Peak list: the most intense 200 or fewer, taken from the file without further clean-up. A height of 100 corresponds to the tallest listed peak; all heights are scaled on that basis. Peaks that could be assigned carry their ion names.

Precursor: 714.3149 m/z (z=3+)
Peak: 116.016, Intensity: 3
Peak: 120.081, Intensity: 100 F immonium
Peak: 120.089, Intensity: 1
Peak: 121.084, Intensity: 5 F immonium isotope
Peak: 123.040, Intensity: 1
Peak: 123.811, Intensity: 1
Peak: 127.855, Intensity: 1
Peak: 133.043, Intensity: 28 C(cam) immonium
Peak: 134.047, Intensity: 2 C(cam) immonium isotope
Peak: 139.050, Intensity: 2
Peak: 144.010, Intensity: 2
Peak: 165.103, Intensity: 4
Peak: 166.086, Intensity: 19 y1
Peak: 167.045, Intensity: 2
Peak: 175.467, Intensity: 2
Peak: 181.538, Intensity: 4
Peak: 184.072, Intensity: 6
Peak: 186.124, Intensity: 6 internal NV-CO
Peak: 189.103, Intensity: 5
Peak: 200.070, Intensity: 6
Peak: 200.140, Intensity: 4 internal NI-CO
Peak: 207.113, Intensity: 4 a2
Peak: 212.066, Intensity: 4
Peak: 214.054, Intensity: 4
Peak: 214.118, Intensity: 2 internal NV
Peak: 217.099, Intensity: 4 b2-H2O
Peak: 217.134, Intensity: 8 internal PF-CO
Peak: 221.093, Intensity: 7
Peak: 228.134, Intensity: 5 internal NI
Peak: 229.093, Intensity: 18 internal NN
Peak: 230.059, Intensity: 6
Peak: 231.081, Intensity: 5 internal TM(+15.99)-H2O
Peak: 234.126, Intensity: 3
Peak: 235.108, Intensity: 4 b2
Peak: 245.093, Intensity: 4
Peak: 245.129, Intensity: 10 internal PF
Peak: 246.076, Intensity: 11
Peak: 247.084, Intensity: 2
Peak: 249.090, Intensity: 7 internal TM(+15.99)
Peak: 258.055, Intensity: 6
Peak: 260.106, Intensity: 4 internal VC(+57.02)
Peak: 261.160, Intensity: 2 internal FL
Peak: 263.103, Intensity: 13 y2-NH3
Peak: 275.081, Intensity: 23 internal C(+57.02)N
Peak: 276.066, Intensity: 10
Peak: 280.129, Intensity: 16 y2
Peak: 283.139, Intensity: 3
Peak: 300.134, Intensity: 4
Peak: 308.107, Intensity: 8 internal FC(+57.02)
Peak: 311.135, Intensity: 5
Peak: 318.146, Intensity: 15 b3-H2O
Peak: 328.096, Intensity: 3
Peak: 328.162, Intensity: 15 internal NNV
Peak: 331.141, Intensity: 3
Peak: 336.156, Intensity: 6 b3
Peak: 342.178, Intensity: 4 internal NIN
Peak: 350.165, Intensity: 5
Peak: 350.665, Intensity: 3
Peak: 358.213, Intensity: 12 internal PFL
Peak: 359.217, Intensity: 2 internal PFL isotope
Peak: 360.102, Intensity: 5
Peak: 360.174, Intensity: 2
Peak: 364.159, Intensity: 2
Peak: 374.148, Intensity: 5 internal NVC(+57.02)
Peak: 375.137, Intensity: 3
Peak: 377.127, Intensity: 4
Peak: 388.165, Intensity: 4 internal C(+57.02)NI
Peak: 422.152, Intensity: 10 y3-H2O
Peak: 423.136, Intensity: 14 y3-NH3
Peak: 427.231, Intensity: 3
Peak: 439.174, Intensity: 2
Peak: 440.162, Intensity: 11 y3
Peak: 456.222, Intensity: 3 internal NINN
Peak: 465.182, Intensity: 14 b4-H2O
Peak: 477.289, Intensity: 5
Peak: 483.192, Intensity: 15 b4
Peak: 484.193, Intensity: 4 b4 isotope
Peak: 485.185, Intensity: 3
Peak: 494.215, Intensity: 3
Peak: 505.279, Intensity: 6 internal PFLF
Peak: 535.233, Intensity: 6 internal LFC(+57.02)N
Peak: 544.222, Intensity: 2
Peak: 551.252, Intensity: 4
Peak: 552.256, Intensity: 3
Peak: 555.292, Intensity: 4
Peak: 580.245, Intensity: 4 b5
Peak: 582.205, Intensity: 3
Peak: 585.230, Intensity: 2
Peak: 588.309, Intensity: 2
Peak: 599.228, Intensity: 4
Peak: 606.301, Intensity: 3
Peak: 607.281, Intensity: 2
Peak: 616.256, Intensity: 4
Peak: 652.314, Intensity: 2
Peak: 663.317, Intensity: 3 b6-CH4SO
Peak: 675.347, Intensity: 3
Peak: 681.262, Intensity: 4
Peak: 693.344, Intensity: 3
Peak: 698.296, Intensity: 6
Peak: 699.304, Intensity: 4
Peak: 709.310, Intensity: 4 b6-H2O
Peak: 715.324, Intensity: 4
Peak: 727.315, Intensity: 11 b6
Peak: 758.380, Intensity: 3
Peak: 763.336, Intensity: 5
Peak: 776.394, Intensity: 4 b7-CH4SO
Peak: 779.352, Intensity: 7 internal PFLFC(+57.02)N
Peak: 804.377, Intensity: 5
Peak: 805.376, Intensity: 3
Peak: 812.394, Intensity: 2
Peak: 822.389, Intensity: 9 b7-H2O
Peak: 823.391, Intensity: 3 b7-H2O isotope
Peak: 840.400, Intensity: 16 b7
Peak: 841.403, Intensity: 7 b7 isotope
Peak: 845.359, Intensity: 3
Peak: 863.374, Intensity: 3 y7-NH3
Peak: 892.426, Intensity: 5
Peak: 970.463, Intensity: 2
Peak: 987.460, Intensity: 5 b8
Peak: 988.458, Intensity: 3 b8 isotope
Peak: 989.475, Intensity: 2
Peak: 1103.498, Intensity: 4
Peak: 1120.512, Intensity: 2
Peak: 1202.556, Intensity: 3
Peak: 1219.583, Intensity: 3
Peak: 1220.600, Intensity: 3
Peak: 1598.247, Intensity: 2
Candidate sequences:
1) FSTM(+15.99)PFLFC(+57.02)NINNVC(+57.02)NF (confidence 0.99)
Modified residues: oxidation on M4, carbamidomethylation on C9 and carbamidomethylation on C15
Mass error: +0.6 ppm
Explained intensity: 66%
Bonds covered: 10 of 16
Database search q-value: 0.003
Source protein: Collagen alpha-1(IV) chain (Col4a1, P02463)
Position in protein: 1497-1513
Species: Mus musculus
Neutral mass: 2139.923 Da

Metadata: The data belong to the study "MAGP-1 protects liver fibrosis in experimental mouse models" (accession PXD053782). The analysed material came from Mus musculus. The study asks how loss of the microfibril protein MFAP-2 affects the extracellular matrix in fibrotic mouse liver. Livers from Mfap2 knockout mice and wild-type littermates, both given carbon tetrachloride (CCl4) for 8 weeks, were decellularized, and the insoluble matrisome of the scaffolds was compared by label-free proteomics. Experimental condition: material: liver extracellular matrix scaffold; genotype: wild type (Mfap2+/+ littermate); treatment: carbon tetrachloride (CCl4) injection; time: 8 weeks of CCl4; extract: decellularized insoluble matrix, in-solution digest. Proteins were cut into peptides with trypsin. MS2 spectra: HCD, acquired on LTQ Orbitrap Elite.